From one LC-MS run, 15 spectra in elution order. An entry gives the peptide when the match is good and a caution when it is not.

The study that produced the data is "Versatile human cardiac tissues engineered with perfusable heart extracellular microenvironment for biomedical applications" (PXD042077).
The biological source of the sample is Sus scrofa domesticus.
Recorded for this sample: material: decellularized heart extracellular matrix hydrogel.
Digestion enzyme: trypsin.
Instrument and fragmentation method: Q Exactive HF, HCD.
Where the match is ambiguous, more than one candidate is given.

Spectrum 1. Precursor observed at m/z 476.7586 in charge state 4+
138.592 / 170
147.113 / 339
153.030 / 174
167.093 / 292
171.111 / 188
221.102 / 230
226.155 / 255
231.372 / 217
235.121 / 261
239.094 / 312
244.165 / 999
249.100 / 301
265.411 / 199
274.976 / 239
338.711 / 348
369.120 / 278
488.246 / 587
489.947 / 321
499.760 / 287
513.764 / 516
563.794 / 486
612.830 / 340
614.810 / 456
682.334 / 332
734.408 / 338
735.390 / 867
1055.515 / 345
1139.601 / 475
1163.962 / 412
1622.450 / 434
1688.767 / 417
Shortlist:
1. VAEHPPRPASE[Carbamidomethyl]PHVVPK (confidence 0.20)
2. VAEH[Carbamidomethyl]PPRPASEPHVVPK (confidence 0.10)
These differ only in where the modification sits.
Marked peaks for the leading candidate: 244.165 (y2), 488.246 (b13+++), 614.810 (b11++), 338.711 (y6++), 147.113 (y1), 734.408 (y13++), 489.947 (y13+++), 226.155 (y2-H2O), 171.111 (b2)

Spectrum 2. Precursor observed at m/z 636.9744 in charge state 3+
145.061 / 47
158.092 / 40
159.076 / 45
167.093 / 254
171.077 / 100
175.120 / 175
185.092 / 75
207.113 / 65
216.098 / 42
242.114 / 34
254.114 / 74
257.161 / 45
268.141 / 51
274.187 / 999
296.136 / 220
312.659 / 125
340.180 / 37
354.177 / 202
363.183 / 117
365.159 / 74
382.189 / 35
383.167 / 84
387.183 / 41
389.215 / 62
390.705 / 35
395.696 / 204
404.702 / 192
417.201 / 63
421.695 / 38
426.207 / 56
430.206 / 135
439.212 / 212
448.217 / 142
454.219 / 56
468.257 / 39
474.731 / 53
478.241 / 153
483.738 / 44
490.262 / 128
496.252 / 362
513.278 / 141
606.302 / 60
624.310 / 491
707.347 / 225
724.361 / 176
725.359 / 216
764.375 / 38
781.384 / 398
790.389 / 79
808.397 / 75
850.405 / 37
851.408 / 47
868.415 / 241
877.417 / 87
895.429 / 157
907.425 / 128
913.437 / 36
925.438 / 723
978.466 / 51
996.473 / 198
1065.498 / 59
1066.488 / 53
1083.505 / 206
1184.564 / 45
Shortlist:
1. [Carbamidomethyl]-HTSLQTTSAGSGSFTDVR (confidence 0.70)
2. H[Carbamidomethyl]TSLQTTSAGSGSFTDVR (confidence 0.05)
These differ only in where the modification sits.
Marked peaks for the leading candidate: 274.187 (y2), 925.438 (y9), 624.310 (b5), 781.384 (y7), 496.252 (b4), 167.093 (a1), 868.415 (y8), 296.136 (b2), 725.359 (b6), 1083.505 (y11), 354.177 (b6-H2O++), 996.473 (y10), 404.702 (b7-H2O++), 724.361 (y6), 175.120 (y1), 895.429 (b8-H2O), 478.241 (b4-H2O), 448.217 (b8-H2O++), 490.262 (y4), 907.425 (y9-H2O), 312.659 (b5++), 363.183 (b6++), 383.167 (b3), 808.397 (b7-H2O), 365.159 (b3-H2O), 389.215 (y3), 606.302 (b5-H2O), 1065.498 (y11-H2O), 454.219 (y9-H2O++), 1066.488 (y11-NH3), 978.466 (y10-H2O), 268.141 (a2), 145.061 (GS internal), 1184.564 (y12), 257.161 (y2-NH3), 159.076 (SA internal), 483.738 (b9-H2O++), 216.098 (SAG internal), 158.092 (y1-NH3), 468.257 (a4), 850.405 (y8-H2O), 913.437 (b8), 382.189 (y7-H2O++)

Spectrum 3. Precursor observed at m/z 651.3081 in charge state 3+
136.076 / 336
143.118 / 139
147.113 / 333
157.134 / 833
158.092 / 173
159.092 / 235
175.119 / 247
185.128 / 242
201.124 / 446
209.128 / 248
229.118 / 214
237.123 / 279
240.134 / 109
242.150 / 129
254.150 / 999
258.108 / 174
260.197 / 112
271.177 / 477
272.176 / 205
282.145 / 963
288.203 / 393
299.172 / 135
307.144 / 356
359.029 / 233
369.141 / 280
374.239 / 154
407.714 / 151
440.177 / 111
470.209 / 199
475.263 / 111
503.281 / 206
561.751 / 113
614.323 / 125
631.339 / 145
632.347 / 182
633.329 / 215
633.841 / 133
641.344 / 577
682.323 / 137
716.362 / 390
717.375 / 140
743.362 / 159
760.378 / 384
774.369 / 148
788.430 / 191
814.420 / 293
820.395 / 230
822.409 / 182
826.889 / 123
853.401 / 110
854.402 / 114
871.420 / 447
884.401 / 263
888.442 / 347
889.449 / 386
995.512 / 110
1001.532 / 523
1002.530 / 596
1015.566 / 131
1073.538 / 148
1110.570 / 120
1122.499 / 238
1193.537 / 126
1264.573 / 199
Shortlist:
1. ALDSTTVAAH[Carbamidomethyl]ESEIYC[Carbamidomethyl]K (confidence 0.60)
2. ALDSTTVAAHE[Carbamidomethyl]SEIYC[Carbamidomethyl]K (confidence 0.05)
3. ALDSTTVAAHESE[Carbamidomethyl]IYC[Carbamidomethyl]K (confidence 0.05)
These differ only in where the modification sits.
Marked peaks for the leading candidate: 282.145 (b3-H2O), 157.134 (a2), 307.144 (y2), 136.076 (imm. Y), 147.113 (y1), 884.401 (y15++), 185.128 (b2), 1122.499 (y8), 470.209 (y3), 1264.573 (y10), 774.369 (y13-H2O++), 682.323 (y11++), 242.150 (VAA internal), 1193.537 (y9), 826.889 (y14++), 561.751 (y8++)

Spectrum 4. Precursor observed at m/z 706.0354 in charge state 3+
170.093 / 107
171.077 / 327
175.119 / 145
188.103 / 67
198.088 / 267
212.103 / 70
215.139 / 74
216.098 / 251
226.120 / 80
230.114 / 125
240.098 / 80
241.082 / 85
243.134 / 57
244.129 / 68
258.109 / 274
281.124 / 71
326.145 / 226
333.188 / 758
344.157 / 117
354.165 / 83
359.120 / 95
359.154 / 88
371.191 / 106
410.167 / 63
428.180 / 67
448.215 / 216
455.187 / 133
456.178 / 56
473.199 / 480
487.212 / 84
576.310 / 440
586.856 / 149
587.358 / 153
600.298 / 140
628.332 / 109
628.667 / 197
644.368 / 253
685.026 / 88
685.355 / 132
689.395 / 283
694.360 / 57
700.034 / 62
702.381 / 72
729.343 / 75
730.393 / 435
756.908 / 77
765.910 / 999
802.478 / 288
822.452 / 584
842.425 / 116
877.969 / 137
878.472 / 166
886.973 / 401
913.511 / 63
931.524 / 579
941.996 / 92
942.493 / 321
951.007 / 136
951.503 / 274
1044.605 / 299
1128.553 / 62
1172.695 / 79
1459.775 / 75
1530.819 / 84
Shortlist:
1. [Carbamidomethyl]-GTQEIAGDDKIELIKDGTR (confidence 0.65)
Marked peaks: 765.910 (y14++), 333.188 (y3), 822.452 (y15++), 931.524 (y8), 473.199 (b4), 576.310 (y5), 730.393 (y13++), 886.973 (y16++), 942.493 (y17-NH3++), 1044.605 (y9), 802.478 (y7), 689.395 (y6), 258.109 (QE internal), 951.503 (y17++ isotope), 198.088 (b2-H2O), 644.368 (y11++), 216.098 (b2), 326.145 (b3-H2O), 448.215 (y4), 878.472 (y16-H2O++ isotope), 587.358 (y10++ isotope), 586.856 (y10++), 175.119 (y1), 877.969 (y16-H2O++), 951.007 (y17++), 455.187 (b4-H2O), 230.114 (TQ internal), 344.157 (b3), 371.191 (QEI internal), 359.120 (AGDD internal), 941.996 (y17-H2O++), 359.154 (TQE internal), 1530.819 (y14), 240.098 (QE-H2O internal), 1172.695 (y10), 756.908 (y14-H2O++), 1459.775 (y13), 215.139 (EI-CO internal), 212.103 (TQ-H2O internal), 244.129 (DK internal), 188.103 (a2), 913.511 (y8-H2O), 700.034 (parent-H2O+++), 243.134 (EI internal)

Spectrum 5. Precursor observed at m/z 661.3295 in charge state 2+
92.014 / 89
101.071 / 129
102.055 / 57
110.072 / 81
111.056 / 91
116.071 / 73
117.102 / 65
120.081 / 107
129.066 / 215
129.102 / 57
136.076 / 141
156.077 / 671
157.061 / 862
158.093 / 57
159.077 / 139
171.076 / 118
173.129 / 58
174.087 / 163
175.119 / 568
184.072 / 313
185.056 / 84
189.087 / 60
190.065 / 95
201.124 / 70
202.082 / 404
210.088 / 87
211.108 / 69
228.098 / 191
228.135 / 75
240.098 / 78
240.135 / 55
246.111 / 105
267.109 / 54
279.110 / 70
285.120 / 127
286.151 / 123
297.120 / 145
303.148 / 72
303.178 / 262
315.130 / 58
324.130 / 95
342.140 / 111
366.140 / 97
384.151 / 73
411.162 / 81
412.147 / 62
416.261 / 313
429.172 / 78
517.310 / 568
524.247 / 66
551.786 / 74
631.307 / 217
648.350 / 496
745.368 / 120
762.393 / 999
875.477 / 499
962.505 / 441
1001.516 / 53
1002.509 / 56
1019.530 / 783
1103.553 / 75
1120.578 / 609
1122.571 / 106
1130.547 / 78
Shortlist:
1. [Carbamidomethyl]-GSTGSLNMTLQR (confidence 0.70)
Marked peaks: 762.393 (y6), 1019.530 (y9), 1120.578 (y10), 517.310 (y4), 175.119 (y1), 875.477 (y7), 648.350 (y5), 962.505 (y8), 202.082 (b2), 416.261 (y3), 184.072 (b2-H2O), 303.178 (y2), 228.098 (STG-H2O internal), 174.087 (a2), 159.077 (TG internal), 101.071 (imm. Q), 285.120 (b3-H2O), 286.151 (y2-NH3), 745.368 (y6-NH3), 171.076 (ST-H2O internal), 342.140 (b4-H2O), 246.111 (STG internal), 429.172 (b5-H2O), 1103.553 (y10-NH3), 228.135 (LN internal), 551.786 (y10-H2O++), 201.124 (SL internal), 189.087 (ST internal), 173.129 (SL-CO internal), 158.093 (y1-NH3), 1002.509 (y9-NH3), 1001.516 (y9-H2O)

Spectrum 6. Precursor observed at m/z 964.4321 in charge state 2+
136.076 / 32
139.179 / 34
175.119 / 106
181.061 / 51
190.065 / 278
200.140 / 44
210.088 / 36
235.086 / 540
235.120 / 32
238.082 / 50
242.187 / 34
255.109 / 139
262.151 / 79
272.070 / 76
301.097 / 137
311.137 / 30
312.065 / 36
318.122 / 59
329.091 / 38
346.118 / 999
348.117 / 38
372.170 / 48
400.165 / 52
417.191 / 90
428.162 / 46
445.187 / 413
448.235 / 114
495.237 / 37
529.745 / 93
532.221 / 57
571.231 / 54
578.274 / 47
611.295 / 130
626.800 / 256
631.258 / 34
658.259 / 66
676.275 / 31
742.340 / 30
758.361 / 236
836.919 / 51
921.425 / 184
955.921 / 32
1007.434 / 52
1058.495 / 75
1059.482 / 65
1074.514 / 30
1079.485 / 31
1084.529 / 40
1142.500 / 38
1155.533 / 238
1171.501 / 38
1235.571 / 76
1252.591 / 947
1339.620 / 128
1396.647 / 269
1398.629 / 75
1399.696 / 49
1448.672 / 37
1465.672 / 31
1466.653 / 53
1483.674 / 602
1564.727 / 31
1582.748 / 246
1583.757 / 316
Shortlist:
1. [Carbamidomethyl]-C[Carbamidomethyl]QVSGSPPHYFYWSR (confidence 0.75)
Marked peaks: 346.118 (b2), 1252.591 (y9), 1483.674 (y12), 445.187 (b3), 1583.757 (y13 isotope), 190.065 (a1), 1396.647 (y11), 626.800 (y9++), 1582.748 (y13), 1155.533 (y8), 758.361 (y5), 921.425 (y6), 611.295 (y4), 1339.620 (y10), 448.235 (y3), 175.119 (y1), 529.745 (y7++), 417.191 (a3), 262.151 (y2), 1235.571 (y9-NH3), 1058.495 (y7), 658.259 (b6-H2O), 318.122 (a2), 532.221 (b4), 571.231 (b5-H2O), 1466.653 (y12-NH3), 1007.434 (b9), 578.274 (y8++), 428.162 (b3-NH3), 329.091 (b2-NH3), 495.237 (PPHY internal), 136.076 (imm. Y), 235.120 (PH internal), 955.921 (parent-NH3++), 1564.727 (y13-H2O), 1465.672 (y12-H2O), 676.275 (b6), 742.340 (y12++), 311.137 (YF internal)

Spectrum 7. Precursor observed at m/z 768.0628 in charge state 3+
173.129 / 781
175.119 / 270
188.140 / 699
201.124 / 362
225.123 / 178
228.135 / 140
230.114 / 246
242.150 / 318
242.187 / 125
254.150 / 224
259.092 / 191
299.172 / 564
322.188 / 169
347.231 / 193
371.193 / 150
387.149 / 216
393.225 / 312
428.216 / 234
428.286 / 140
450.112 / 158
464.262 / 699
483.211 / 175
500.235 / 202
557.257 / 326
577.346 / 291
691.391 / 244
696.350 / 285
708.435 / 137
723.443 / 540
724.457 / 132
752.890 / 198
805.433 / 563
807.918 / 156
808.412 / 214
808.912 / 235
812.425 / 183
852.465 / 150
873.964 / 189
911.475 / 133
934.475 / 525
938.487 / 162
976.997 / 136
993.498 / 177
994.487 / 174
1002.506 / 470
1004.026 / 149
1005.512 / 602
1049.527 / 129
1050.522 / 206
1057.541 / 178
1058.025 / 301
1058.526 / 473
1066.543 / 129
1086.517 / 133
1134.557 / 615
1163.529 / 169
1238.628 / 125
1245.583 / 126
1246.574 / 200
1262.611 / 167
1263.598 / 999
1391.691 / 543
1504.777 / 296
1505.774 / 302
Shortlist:
1. [Carbamidomethyl]-LQEEIQLKEEAENNLAAFR (confidence 0.75)
Marked peaks: 1263.598 (y11), 464.262 (y4), 1134.557 (y10), 1005.512 (y9), 299.172 (b2), 805.433 (y7), 1391.691 (y12), 934.475 (y8), 1058.526 (y18-NH3++ isotope), 1002.506 (y17++), 557.257 (b4), 242.150 (IQ internal), 393.225 (y3), 1505.774 (y13 isotope), 1058.025 (y18-NH3++), 1504.777 (y13), 577.346 (y5), 696.350 (y12++), 175.119 (y1), 691.391 (y6), 808.912 (y14-NH3++ isotope), 428.216 (b3), 387.149 (QEE internal), 808.412 (y14-NH3++), 500.235 (QEEI internal), 1246.574 (y11-NH3), 752.890 (y13++), 259.092 (EE internal), 993.498 (y17-H2O++), 322.188 (y2), 807.918 (y14-H2O++), 371.193 (EIQ internal), 228.135 (NL internal), 1066.543 (y18++), 1245.583 (y11-H2O), 242.187 (LK internal)

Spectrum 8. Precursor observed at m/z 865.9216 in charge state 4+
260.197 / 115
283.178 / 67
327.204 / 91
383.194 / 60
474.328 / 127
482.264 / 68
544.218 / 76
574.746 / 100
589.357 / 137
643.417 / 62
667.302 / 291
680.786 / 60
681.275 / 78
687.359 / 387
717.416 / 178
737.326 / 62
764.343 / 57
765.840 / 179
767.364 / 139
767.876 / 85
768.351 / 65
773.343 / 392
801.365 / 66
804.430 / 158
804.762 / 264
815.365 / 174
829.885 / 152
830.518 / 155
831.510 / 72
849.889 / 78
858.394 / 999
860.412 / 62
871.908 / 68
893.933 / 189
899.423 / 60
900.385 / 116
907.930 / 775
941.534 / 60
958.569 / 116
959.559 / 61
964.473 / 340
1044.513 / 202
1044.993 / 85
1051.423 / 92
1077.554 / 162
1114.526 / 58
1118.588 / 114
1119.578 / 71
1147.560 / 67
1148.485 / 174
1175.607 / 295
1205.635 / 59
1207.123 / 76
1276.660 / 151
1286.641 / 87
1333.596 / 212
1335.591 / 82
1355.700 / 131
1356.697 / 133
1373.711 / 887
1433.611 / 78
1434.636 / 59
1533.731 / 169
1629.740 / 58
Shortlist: none found

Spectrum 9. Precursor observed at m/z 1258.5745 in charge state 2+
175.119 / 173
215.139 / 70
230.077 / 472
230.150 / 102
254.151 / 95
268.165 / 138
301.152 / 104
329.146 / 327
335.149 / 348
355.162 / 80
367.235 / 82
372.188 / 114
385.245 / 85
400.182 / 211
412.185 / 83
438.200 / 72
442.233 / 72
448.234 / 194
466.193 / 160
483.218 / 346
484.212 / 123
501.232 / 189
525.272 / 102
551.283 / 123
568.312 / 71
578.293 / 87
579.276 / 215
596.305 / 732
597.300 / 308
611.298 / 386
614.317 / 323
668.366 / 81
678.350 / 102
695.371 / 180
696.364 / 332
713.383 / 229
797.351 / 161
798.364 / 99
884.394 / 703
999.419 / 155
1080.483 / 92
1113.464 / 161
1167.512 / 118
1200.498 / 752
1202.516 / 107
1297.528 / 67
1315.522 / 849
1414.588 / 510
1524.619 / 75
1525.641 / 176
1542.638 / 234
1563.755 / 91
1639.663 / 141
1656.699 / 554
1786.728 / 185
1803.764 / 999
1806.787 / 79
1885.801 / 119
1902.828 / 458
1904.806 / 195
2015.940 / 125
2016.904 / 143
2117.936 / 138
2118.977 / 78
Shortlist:
1. NN[Deamidated]VATLVFNQVDSNDSGEYIC[Carbamidomethyl]R (confidence 0.50)
2. N[Deamidated]NVATLVFNQVDSNDSGEYIC[Carbamidomethyl]R (confidence 0.50)
These differ only in where the modification sits.
Marked peaks for the leading candidate: 1803.764 (y15), 1315.522 (y11), 1200.498 (y10), 596.305 (b6-H2O), 884.394 (y7), 1656.699 (y14), 1414.588 (y12), 230.077 (b2), 1902.828 (y16), 611.298 (y4), 335.149 (y2), 483.218 (b5-H2O), 696.364 (b7-NH3), 329.146 (b3), 614.317 (b6), 1542.638 (y13), 713.383 (b7), 400.182 (b4), 448.234 (y3), 501.232 (b5), 1786.728 (y15-NH3), 695.371 (b7-H2O), 175.119 (y1), 1113.464 (y9), 999.419 (y8), 1639.663 (y14-NH3), 1885.801 (y16-NH3), 372.188 (a4), 301.152 (a3), 385.245 (VATL internal), 215.139 (TL internal)

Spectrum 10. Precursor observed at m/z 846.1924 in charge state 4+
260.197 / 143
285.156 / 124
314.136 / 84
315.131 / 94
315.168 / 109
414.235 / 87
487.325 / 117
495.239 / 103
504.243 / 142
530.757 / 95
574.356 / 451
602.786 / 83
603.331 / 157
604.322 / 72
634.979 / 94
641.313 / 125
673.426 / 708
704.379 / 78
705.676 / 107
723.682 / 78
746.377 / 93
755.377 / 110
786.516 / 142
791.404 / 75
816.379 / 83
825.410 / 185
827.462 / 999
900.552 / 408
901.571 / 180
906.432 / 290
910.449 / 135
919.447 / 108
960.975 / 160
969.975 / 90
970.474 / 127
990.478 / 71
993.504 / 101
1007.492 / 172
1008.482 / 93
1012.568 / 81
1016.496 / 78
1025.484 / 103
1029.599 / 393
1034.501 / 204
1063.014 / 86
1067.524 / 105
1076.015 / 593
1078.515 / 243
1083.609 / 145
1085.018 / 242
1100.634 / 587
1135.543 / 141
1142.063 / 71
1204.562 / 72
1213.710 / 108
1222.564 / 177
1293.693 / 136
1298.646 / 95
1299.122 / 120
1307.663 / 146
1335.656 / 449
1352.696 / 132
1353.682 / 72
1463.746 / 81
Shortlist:
1. [Carbamidomethyl]-FRLETSDTAGSLKADSTTETIAENIVSNILK (confidence 0.55)
2. FRLE[Carbamidomethyl]TSDTAGSLKADSTTETIAENIVSNILK (confidence 0.05)
These differ only in where the modification sits.
Marked peaks for the leading candidate: 673.426 (y6), 1076.015 (b20-H2O++), 1100.634 (y10), 574.356 (y5), 1335.656 (b12), 900.552 (y8), 1029.599 (y9), 906.432 (b7), 1078.515 (b9), 1085.018 (b20++), 1034.501 (b19++), 825.410 (b15++), 1222.564 (b11), 1007.492 (b8), 960.975 (b18-H2O++), 603.331 (b4), 1307.663 (a12), 1083.609 (y10-NH3), 260.197 (y2), 786.516 (y7), 504.243 (b8++), 1135.543 (b10), 910.449 (b17-H2O++), 970.474 (b18++ isotope), 487.325 (y4), 315.168 (KAD internal), 1213.710 (y11), 919.447 (b17++), 495.239 (b8-H2O++), 1025.484 (b19-H2O++), 530.757 (b9-H2O++), 315.131 (AEN internal), 969.975 (b18++), 414.235 (NIVS internal), 602.786 (b11-H2O++), 1012.568 (y9-NH3), 1463.746 (b13), 723.682 (b20+++), 704.379 (b5), 791.404 (b6), 1204.562 (b11-H2O)

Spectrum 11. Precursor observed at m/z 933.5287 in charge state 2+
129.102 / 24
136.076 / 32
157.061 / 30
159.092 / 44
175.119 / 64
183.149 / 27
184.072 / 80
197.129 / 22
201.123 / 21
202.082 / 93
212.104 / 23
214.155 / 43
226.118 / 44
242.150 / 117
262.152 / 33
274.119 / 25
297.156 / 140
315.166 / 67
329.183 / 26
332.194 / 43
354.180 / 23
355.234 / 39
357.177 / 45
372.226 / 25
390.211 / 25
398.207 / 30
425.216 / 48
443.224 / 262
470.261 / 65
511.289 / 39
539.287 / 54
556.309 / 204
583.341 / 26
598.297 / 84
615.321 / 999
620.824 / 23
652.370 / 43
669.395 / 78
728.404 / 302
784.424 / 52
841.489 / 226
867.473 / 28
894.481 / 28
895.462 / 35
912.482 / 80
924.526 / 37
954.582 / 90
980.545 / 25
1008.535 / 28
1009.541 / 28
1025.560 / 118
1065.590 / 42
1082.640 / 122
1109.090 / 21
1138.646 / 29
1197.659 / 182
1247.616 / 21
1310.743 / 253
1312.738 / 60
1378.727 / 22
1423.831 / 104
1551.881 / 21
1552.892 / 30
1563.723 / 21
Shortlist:
1. [Carbamidomethyl]-GSLQILDQLLLPQQSR (confidence 0.50)
Marked peaks: 615.321 (y5), 728.404 (y6), 443.224 (b4), 1310.743 (y11), 841.489 (y7), 556.309 (b5), 1197.659 (y10), 297.156 (b3-H2O), 1082.640 (y9), 1025.560 (b9), 242.150 (LQ internal), 1423.831 (y12), 202.082 (b2), 954.582 (y8), 598.297 (y5-NH3), 184.072 (b2-H2O), 912.482 (b8), 669.395 (b6), 315.166 (b3), 470.261 (QILD internal), 175.119 (y1), 539.287 (b5-NH3), 784.424 (b7), 425.216 (b4-H2O), 357.177 (LDQ internal), 226.118 (PQ internal), 214.155 (LQ-CO internal), 652.370 (b6-NH3), 355.234 (LQI internal), 924.526 (parent-H2O++), 895.462 (b8-NH3), 262.152 (y2), 1552.892 (y13 isotope), 1138.646 (b10), 1009.541 (b9-NH3 isotope), 894.481 (b8-H2O), 1008.535 (b9-NH3), 329.183 (SLQ internal), 390.211 (y3), 354.180 (PQQ internal), 1551.881 (y13), 201.123 (SL internal)

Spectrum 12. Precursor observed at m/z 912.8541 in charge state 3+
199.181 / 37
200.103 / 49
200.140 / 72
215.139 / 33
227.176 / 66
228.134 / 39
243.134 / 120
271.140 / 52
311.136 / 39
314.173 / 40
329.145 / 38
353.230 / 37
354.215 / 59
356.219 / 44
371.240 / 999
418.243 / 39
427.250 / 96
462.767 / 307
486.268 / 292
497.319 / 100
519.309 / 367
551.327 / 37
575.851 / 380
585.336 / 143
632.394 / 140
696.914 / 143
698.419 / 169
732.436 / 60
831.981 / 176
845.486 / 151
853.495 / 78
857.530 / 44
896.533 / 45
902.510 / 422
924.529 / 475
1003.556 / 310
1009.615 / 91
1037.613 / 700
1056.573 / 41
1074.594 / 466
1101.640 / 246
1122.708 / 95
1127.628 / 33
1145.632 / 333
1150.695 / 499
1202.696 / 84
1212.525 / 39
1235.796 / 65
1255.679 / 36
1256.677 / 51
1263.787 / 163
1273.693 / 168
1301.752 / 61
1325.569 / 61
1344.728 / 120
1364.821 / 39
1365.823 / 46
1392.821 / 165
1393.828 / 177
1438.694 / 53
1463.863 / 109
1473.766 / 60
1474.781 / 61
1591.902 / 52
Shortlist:
1. [Carbamidomethyl]-GLLRPSTAALLLEAQAATGFLVDPVR (confidence 0.60)
Marked peaks: 371.240 (y3), 1037.613 (b10), 1150.695 (b11), 924.529 (b9), 1074.594 (y10), 902.510 (y8), 575.851 (b11++), 519.309 (b10++), 1145.632 (y11), 1003.556 (y9), 462.767 (b9++), 486.268 (y4), 1393.828 (b13 isotope), 831.981 (b16++), 698.419 (y6), 1273.693 (y12), 1392.821 (b13), 1263.787 (b12), 845.486 (y7), 585.336 (y5), 696.914 (b13++), 632.394 (b12++), 1344.728 (y13), 243.134 (LE internal), 1463.863 (b14), 497.319 (b4), 427.250 (b8++), 1009.615 (a10), 853.495 (b8), 200.140 (a2), 227.176 (LL internal), 1474.781 (y14 isotope), 1473.766 (y14), 732.436 (b14++), 354.215 (y3-NH3), 271.140 (AQA internal), 1256.677 (y12-H2O isotope), 200.103 (AQ internal), 1365.823 (a13 isotope), 896.533 (a9), 356.219 (LLE internal), 314.173 (LEA internal), 311.136 (EAQ-H2O internal), 228.134 (b2), 418.243 (b8-H2O++), 1364.821 (a13), 329.145 (EAQ internal), 353.230 (y3-H2O), 199.181 (LL-CO internal), 1255.679 (y12-H2O), 215.139 (LE-CO internal), 1127.628 (y11-H2O)

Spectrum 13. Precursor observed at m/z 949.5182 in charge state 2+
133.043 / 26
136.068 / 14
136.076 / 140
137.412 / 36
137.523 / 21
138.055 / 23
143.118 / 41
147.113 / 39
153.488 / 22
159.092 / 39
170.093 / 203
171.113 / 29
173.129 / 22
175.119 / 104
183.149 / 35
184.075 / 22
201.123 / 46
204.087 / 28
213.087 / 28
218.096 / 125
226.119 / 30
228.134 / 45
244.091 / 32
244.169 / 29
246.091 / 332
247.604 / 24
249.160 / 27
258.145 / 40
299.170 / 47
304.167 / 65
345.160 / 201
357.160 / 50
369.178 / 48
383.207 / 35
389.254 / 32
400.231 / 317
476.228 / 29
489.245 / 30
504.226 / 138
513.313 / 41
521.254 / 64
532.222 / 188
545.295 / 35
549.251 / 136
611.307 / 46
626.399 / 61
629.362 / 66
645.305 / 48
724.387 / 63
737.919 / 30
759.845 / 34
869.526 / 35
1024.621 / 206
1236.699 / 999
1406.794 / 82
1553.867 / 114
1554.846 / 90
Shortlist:
1. [Carbamidomethyl]-GMVFGIPDGVLELIPQR (confidence 0.65)
2. GM[Carbamidomethyl]VFGIPDGVLELIPQR (confidence 0.05)
These differ only in where the modification sits.
Marked peaks for the leading candidate: 1236.699 (y11), 246.091 (b2), 400.231 (y3), 1024.621 (y9), 345.160 (b3), 549.251 (b5), 218.096 (a2), 1553.867 (y14), 175.119 (y1), 1406.794 (y13), 304.167 (VFG internal), 521.254 (a5), 626.399 (y5), 369.178 (PDGV internal), 611.307 (PDGVLE internal), 143.118 (GI-CO internal), 513.313 (y4), 383.207 (y3-NH3), 226.119 (PQ internal), 171.113 (GI internal), 213.087 (PD internal)

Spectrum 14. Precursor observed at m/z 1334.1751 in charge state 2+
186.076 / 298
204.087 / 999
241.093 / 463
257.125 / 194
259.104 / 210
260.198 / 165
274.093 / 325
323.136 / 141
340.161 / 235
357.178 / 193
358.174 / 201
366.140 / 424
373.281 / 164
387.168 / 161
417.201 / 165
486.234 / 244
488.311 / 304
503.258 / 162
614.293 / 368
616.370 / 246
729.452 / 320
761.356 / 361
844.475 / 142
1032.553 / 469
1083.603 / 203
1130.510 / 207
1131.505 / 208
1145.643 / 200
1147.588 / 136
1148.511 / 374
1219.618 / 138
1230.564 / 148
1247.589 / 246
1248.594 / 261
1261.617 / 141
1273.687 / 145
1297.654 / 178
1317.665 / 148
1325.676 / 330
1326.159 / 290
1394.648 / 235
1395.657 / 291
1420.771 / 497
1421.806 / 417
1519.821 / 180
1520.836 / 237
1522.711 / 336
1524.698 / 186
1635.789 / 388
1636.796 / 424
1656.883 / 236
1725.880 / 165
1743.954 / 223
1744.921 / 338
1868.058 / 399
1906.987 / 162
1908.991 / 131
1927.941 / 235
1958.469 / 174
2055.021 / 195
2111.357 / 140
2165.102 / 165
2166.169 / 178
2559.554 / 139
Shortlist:
1. [Carbamidomethyl]-NSVQQFYSHVFQISTDLQDLIK (confidence 0.75)
Marked peaks: 1420.771 (y12), 1032.553 (y9), 241.093 (b2-H2O), 1636.796 (b13 isotope), 1635.789 (b13), 1148.511 (b9), 614.293 (b5), 761.356 (b6), 1522.711 (b12), 1325.676 (parent-NH3++), 729.452 (y6), 488.311 (y4), 1395.657 (b11 isotope), 1248.594 (b10 isotope), 1247.589 (b10), 616.370 (y5), 486.234 (b4), 1520.836 (y13 isotope), 1656.883 (y14), 1394.648 (b11), 340.161 (b3-H2O), 1743.954 (y15), 259.104 (b2), 1131.505 (b9-NH3), 1130.510 (b9-H2O), 358.174 (b3), 1145.643 (y10), 257.125 (QQ internal), 357.178 (DLQ internal), 1519.821 (y13), 417.201 (ISTD internal), 260.198 (y2), 2165.102 (y18-NH3), 373.281 (y3), 503.258 (VQQF internal), 1906.987 (y16), 1230.564 (b10-NH3), 1273.687 (y11), 844.475 (y7)

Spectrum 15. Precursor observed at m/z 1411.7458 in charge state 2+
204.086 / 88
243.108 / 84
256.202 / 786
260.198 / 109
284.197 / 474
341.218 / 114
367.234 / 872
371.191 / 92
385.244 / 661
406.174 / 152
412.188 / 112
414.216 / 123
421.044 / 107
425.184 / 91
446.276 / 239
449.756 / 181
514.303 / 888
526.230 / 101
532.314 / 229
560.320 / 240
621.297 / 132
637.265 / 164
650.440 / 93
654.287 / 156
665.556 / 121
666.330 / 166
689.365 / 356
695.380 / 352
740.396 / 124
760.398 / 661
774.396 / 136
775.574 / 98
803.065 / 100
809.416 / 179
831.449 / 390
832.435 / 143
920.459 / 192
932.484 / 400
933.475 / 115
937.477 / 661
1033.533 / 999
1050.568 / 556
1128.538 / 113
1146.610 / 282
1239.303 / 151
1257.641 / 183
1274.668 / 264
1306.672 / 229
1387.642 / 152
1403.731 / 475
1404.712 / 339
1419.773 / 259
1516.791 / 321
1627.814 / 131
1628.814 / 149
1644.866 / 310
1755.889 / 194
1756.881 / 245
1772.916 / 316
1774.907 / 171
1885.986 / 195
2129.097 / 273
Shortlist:
1. [Carbamidomethyl]-IITFYNQLQQLEQITTAAENWLK (confidence 0.75)
Marked peaks: 1033.533 (y9), 514.303 (b4-H2O), 367.234 (b3-H2O), 256.202 (a2), 385.244 (b3), 760.398 (y6), 937.477 (b7), 1050.568 (b8), 1403.731 (y12), 284.197 (b2), 932.484 (y8), 831.449 (y7), 689.365 (y5), 695.380 (b5), 1516.791 (y13), 1772.916 (y15), 1644.866 (y14), 1146.610 (y10), 1274.668 (y11), 1419.773 (b11), 1756.881 (y15-NH3 isotope), 560.320 (y4), 446.276 (y3), 532.314 (b4), 1306.672 (b10), 1885.986 (y16), 1755.889 (y15-NH3), 920.459 (b7-NH3), 1257.641 (y11-NH3), 809.416 (b6), 406.174 (YNQ internal), 1628.814 (y14-NH3 isotope), 1627.814 (y14-NH3), 414.216 (NWL internal), 412.188 (TFY internal), 260.198 (y2), 526.230 (TFYN internal), 371.191 (QLE internal), 425.184 (FYN internal), 243.108 (NQ internal)